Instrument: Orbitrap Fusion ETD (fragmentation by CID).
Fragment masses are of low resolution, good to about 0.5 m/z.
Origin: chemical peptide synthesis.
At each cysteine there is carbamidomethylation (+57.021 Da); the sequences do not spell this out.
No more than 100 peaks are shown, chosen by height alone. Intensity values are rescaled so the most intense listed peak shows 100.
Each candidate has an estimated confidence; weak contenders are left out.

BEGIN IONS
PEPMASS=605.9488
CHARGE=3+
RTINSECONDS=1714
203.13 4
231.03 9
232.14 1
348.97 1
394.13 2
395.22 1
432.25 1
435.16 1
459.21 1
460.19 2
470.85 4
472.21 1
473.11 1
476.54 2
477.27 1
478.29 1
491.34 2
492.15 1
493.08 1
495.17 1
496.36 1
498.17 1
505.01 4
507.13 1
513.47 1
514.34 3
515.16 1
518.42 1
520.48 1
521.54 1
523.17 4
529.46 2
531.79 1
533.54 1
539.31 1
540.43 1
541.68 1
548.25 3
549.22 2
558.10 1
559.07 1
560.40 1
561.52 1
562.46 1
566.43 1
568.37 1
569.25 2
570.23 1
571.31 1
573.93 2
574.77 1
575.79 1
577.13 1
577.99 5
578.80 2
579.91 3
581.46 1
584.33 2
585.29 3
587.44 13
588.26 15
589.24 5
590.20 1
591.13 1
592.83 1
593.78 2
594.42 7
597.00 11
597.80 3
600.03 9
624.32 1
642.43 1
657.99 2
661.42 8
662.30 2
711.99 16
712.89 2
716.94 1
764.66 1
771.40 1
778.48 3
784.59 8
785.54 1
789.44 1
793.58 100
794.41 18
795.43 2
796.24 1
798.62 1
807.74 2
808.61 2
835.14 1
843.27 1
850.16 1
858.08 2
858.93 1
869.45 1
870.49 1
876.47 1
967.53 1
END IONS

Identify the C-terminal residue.
K = lysine.

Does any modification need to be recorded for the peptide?
None.

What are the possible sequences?
1) TEYTFFSAPHHTYSK, 99%

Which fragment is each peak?
a2 203.13
b2 231.03
b3 394.13
b3 M+1 395.22
y8 2+ 470.85
y10 2+ 588.26
precursor-H2O 3+ 600.03
y11 2+ 661.42
y12 2+ 711.99
y13 2+ 793.58

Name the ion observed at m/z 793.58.
The annotation at m/z 793.58 is y13 2+, which stands for the last 13 residues (YTFFSAPHHTYSK), charge 2+.

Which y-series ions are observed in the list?
y8, y10, y11, y12 and y13.

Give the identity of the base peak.
The ion y13 2+ gives the peak at m/z 793.58; it corresponds to the last 13 residues (YTFFSAPHHTYSK), charge 2+.

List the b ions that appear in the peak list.
b2 and b3.